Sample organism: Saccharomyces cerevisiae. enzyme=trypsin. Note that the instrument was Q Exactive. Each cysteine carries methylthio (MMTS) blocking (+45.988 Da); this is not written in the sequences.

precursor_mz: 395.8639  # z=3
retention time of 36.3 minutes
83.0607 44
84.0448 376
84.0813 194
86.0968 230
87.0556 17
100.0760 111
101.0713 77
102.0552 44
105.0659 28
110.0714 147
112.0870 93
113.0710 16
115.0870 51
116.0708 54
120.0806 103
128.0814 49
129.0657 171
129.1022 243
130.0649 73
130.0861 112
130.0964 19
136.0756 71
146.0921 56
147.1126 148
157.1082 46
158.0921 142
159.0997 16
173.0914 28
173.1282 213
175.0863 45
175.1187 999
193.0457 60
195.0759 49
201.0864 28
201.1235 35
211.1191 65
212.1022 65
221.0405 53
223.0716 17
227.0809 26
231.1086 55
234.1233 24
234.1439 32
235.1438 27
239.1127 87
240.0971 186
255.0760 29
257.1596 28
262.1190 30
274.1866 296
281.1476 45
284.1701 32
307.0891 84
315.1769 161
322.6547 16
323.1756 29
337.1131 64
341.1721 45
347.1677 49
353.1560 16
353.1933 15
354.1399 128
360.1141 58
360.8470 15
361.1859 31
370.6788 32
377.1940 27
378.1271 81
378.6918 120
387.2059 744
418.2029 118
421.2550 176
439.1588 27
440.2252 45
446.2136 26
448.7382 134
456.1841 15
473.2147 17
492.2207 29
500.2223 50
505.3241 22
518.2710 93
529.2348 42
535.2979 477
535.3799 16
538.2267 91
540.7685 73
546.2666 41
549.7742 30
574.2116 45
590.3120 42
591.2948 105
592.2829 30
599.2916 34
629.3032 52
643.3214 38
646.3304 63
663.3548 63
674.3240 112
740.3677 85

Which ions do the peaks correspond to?
y1: 175.1187
y3: 347.1677
y4: 418.2029
y5: 546.2666
y6: 643.3214
y7: 740.3677
y8^2+: 448.7382
y9^2+: 549.7742
b3: 446.2136
y1-18: 157.1082
y1-17: 158.0921
y5-17: 529.2348
y8-17^2+: 440.2252
y9-18^2+: 540.7685
a2: 262.1190
imm. Q-17: 84.0448
imm. Q: 101.0713
imm. R-17: 112.0870

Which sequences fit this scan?
SW(ox)RPPQAGDR - 0.90